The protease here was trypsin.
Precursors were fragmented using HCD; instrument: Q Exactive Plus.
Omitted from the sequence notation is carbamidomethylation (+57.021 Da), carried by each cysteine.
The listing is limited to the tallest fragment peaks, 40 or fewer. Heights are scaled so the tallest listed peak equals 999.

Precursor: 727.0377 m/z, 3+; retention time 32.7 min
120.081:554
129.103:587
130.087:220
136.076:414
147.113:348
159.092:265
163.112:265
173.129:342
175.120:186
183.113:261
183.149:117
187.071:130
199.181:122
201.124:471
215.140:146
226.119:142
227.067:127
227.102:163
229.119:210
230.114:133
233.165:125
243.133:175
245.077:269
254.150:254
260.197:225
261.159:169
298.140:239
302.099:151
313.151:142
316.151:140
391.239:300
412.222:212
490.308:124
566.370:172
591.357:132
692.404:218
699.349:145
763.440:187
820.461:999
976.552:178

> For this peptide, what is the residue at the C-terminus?
Lysine, written K.

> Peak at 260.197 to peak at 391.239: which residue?
A gap of 131.042 fits methionine (M), residue mass 131.040.

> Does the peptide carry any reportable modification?
No, none.

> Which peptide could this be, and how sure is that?
  LSAASTWLEDEGVGATTVMLK, probability 99%

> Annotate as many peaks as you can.
129.103 -> y_1-H2O, 130.087 -> y_1-NH3, 147.113 -> y_1, 159.092 -> imm W, 173.129 -> a_2, 183.113 -> b_2-H2O, 187.071 -> internal EG, 201.124 -> b_2, 215.140 -> internal LE-CO, 227.067 -> internal ED-H2O, 230.114 -> internal SAA, 243.133 -> internal LE, 245.077 -> internal ED, 254.150 -> b_3-H2O, 260.197 -> y_2, 302.099 -> internal DEG, 391.239 -> y_3, 412.222 -> b_5-H2O, 490.308 -> y_4, 591.357 -> y_5, 692.404 -> y_6, 699.349 -> b_7-H2O, 763.440 -> y_7, 820.461 -> y_8, 976.552 -> y_10

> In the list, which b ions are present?
b2.

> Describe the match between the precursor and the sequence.
The error is +1.6 ppm relative to the theoretical m/z of 727.0366.

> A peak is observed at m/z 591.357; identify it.
The ion observed at m/z 591.357 is y_5. It represents the last 5 residues (TVMLK), charge 1+.